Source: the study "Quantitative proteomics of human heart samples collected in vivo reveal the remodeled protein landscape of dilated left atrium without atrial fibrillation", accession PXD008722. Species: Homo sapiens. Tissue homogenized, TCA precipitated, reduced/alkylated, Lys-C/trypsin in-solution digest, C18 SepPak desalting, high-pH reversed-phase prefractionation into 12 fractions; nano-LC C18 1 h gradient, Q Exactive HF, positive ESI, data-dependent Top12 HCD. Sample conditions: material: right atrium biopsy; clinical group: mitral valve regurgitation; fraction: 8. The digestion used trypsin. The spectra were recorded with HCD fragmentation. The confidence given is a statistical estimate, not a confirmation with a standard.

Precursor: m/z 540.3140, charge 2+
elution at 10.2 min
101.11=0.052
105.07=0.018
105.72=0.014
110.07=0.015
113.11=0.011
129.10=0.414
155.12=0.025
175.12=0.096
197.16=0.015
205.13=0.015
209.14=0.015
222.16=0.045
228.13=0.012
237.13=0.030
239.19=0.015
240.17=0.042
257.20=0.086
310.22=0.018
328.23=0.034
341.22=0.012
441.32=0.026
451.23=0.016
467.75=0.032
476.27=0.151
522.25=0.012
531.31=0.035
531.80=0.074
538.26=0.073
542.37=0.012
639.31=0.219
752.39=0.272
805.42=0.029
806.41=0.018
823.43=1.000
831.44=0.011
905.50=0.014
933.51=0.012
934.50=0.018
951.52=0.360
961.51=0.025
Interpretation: KKALTSFER [99%]
Modified residues: none | Error: -0.0 ppm | Share of listed intensity explained: 80% | Cleavages seen: 7 of 8 | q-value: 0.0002 | Protein: Trifunctional enzyme subunit alpha, mitochondrial (HADHA, P40939) | Order taken from the database: F7-E8
Peak identities:
ion	m/z
y1	175.12
y3	451.23
y4	538.26
y5	639.31
y6	752.39
y7	823.43
y8	951.52
y8++	476.27
b2	257.20
b3	328.23
b4	441.32
b5	542.37
b8	905.50
y7-H2O	805.42
y7-NH3	806.41
y8-H2O	933.51
y8-NH3	934.50
y8-NH3++	467.75
b2-H2O	239.19
b2-NH3	240.17
b3-H2O	310.22
a1	101.11
p-H2O++	531.31
p-NH3++	531.80